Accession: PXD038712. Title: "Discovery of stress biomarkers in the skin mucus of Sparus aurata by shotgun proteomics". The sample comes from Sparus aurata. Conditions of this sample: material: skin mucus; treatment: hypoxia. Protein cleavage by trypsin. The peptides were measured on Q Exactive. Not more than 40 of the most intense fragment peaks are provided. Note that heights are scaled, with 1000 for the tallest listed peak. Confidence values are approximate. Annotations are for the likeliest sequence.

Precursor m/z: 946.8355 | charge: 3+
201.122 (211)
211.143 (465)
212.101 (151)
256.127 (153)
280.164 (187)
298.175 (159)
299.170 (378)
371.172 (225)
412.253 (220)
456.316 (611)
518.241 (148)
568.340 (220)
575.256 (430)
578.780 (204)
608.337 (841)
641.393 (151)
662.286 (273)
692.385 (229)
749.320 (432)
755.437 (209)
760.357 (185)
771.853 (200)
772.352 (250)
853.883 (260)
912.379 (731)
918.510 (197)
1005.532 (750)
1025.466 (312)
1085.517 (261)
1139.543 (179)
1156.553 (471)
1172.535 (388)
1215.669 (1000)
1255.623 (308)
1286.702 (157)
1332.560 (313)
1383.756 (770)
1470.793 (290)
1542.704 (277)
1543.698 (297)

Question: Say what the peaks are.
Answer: 456.316: y4 | 641.393: y6 | 755.437: y7 | 1005.532: y9 | 1215.669: y11 | 608.337: y11^2+ | 1286.702: y12 | 1383.756: y13 | 692.385: y13^2+ | 1470.793: y14 | 299.170: b3 | 412.253: b4 | 1085.517: b11 | 1156.553: b12 | 1255.623: b13 | 201.122: LS internal | 211.143: PI internal | 256.127: SPA internal | 280.164: LSP-H2O internal | 298.175: LSP internal

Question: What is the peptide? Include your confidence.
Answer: LGQLGQGSQTDAVLSPAPISYNGQPLVK, 0.99
Looks chimeric with: VSYPLC[Carbamidomethyl]FIYSSPNGC[Carbamidomethyl]K, charge 2, m/z 946.44; its peaks: 575.256: y5 | 662.286: y6 | 749.320: y7 | 912.379: y8 | 1025.466: y9 | 1172.535: y10 | 1332.560: y11 | 1542.704: y13